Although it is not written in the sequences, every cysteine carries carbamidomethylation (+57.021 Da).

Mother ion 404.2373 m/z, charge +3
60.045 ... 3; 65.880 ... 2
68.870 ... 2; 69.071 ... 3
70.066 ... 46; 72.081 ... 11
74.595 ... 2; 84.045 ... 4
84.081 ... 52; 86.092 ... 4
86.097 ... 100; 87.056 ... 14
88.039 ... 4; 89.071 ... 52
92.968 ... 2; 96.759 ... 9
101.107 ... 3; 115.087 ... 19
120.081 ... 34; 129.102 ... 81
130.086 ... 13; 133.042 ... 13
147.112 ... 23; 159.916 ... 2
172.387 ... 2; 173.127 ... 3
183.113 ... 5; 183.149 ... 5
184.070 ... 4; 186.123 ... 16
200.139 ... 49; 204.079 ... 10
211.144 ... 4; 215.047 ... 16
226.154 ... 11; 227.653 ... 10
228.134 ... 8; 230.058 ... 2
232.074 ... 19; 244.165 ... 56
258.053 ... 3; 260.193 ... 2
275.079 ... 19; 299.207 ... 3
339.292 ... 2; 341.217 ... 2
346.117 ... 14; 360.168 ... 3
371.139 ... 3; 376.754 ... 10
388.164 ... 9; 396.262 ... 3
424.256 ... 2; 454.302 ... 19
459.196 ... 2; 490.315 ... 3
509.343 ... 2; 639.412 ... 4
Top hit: ACNILGKPLPK
Posterior probability: 99%
Close rivals: nothing close
Modified residues: only the fixed ones; Error: -0.2 ppm; Neutral mass: 1209.690 Da; Stretches of unproven order: A1-C2, G6-K7, P8-L9
Fragment annotation:
86.097: immonium L/I
129.102: y1-H2O
244.165: y2
84.081: immonium K-NH3
70.066: immonium P
147.112: y1
454.302: y4
232.074: b2
346.117: b3
87.056: immonium N
133.042: immonium C(cam)
130.086: y1-NH3
226.154: y2-H2O
227.653: y4++
376.754: y7++
204.079: a2
388.164: internal-CNI
639.412: y6
490.315: y9++
396.262: internal-LGKP
299.207: internal-LGK
101.107: immonium K
459.196: b4
341.217: internal-NIL

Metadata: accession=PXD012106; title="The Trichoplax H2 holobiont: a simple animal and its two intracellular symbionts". The biological source of the sample is Trichoplax sp. H2. The sample: material: whole animals. The peptides result from digestion with trypsin. Fragmentation: HCD; instrument: Q Exactive.